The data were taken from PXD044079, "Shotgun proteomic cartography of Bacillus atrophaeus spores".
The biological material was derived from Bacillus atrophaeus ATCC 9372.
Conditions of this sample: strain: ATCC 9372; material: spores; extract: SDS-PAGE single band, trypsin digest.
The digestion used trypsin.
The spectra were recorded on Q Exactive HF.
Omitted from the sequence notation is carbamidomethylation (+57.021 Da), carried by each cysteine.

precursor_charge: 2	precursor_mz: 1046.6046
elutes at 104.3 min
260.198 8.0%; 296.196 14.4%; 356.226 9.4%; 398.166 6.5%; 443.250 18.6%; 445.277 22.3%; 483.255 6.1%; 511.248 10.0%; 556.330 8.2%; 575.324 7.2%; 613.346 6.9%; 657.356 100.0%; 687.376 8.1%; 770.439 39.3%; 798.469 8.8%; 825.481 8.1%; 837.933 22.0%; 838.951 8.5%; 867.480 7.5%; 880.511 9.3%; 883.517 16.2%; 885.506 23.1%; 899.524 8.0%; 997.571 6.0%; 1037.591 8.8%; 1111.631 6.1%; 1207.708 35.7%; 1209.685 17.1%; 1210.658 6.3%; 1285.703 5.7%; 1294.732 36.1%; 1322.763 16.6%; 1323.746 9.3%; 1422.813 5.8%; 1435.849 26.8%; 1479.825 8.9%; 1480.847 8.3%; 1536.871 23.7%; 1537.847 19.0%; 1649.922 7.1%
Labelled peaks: 260.198 -> y2, 296.196 -> b3-H2O, 356.226 -> y3-H2O, 398.166 -> int PDAN, 443.250 -> b4, 445.277 -> y4, 511.248 -> int PDANL, 556.330 -> b5, 657.356 -> y6, 770.439 -> y7, 798.469 -> b8, 825.481 -> y16^2+, 883.517 -> y8, 885.506 -> b9, 1037.591 -> precursor-H2O^2+, 1207.708 -> y11, 1209.685 -> b12, 1294.732 -> y12, 1322.763 -> b13, 1435.849 -> b14, 1536.871 -> y15
Best candidate: VTLELGGKSPNIILPDANLK
Confidence in the match: 0.99
Close rivals: none
Elemental formula: C94H162N24O29; Calculated monoisotopic mass: 2091.1940 Da; Intensity explained: 73%; Bonds covered: 9 of 19; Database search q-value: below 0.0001; Protein: Aldehyde dehydrogenase (BATR1942_08325, A0ABM5LXD2); Residues: 263-282; Measured neutral mass: 2091.195 Da; Order taken from the database: V1-E4, G6-K8, P10-I12, P15-D16, A17-N18, L19-K20